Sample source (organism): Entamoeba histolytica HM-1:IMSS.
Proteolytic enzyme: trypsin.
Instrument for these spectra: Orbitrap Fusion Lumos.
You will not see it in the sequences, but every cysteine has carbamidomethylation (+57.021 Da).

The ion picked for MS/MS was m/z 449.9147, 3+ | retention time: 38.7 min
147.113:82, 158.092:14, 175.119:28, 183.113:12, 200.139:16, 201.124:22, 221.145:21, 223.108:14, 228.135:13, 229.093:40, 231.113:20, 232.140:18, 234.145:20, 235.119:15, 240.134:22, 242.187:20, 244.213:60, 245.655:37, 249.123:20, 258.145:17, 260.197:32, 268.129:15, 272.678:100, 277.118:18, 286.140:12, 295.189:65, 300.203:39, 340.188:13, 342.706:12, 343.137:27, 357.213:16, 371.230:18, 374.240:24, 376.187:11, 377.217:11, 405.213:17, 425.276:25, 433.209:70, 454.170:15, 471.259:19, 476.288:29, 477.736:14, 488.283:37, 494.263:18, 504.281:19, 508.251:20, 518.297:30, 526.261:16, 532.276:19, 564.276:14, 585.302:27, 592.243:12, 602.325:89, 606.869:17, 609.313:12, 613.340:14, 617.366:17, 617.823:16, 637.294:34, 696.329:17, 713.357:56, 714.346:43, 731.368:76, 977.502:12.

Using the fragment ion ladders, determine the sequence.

The precursor at m/z 449.9147 with charge 3+ has a neutral mass of 1346.722 Da.

Take water plus a proton (19.018) as the start and read the y series from the C-terminus:
y1 147.113: +128.095 = K
y2 260.197: +113.084 = L/I
y3 374.240: +114.043 = N
y4 488.283: +114.043 = N
y5 602.325: +114.042 = N
y6 731.368: +129.043 = E
y8 977.502: +246.134 = possibly F + V (order not shown)
Taking the last y ion from MH+ leaves 370.23 = residues left unassigned

In the b series, reading runs from the N-terminus and begins at a proton (1.007):
b2 242.187: +241.180 = possibly K + L/I (order not shown)
b3 371.230: +129.043 = E
b4 518.297: +147.067 = F
b5 617.366: +99.069 = V

From these steps alone: (241.180 Da)EFVENNNLK. L = Leu or Ile.

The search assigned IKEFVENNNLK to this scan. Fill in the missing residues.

- IK: calculated 241.179, observed 241.180
Total: 1346.719 Da calculated, 1346.722 Da from the precursor.

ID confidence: very high
Fragment ions: [(147.113, "y1"), (242.187, "b2"), (260.197, "y2"), (343.137, "internal NNN"), (357.213, "y3-NH3"), (371.230, "b3"), (374.240, "y3"), (376.187, "internal EFV"), (405.213, "internal KEF"), (471.259, "y4-NH3"), (488.283, "y4"), (504.281, "internal KEFV"), (518.297, "b4"), (585.302, "y5-NH3"), (602.325, "y5"), (609.313, "y10-NH3²⁺"), (617.366, "b5"), (617.823, "y10²⁺"), (713.357, "y6-H2O"), (714.346, "y6-NH3"), (731.368, "y6"), (977.502, "y8")]